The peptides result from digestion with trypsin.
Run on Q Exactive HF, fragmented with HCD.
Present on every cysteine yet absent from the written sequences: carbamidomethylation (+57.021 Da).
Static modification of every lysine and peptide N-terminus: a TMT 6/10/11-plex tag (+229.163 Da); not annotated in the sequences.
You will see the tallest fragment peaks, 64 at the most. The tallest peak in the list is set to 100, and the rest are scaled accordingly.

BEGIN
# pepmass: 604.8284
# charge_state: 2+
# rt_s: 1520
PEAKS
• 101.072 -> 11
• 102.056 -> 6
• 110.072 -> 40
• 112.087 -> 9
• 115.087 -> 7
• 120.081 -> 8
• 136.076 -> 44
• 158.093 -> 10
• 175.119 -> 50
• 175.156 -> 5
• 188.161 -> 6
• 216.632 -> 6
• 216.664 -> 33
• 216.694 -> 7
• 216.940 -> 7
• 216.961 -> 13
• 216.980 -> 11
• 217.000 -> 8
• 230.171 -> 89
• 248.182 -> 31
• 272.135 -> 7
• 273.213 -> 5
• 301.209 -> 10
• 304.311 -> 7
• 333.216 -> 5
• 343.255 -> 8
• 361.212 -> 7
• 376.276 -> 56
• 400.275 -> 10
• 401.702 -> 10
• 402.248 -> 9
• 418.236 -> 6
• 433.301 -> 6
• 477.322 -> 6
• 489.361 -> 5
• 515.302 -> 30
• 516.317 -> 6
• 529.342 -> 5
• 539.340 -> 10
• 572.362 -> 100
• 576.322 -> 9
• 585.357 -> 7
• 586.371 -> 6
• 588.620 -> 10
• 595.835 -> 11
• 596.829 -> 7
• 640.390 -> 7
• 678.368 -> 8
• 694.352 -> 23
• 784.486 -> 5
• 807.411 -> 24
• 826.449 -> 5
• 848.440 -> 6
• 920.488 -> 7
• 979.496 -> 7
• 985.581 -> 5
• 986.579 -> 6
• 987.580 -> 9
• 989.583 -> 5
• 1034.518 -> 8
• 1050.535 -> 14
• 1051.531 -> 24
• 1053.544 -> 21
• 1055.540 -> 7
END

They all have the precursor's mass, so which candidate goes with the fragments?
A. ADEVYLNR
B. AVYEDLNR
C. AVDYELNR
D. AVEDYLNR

It's C: AVDYELNR. A count of matched b and y ions gives 6 for A, 7 for B, 9 for C and 7 for D.

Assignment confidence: secure, 99%
Peaks accounted for: 175.119 = y1, 402.248 = y3, 694.352 = y5, 301.209 = b1, 400.275 = b2, 515.302 = b3, 678.368 = b4, 807.411 = b5, 920.488 = b6, 158.093 = y1-NH3, 272.135 = y2-NH3, 273.213 = a1, 102.056 = imm. E, 112.087 = imm. R-NH3, 136.076 = imm. Y, 230.171 = cleaved tag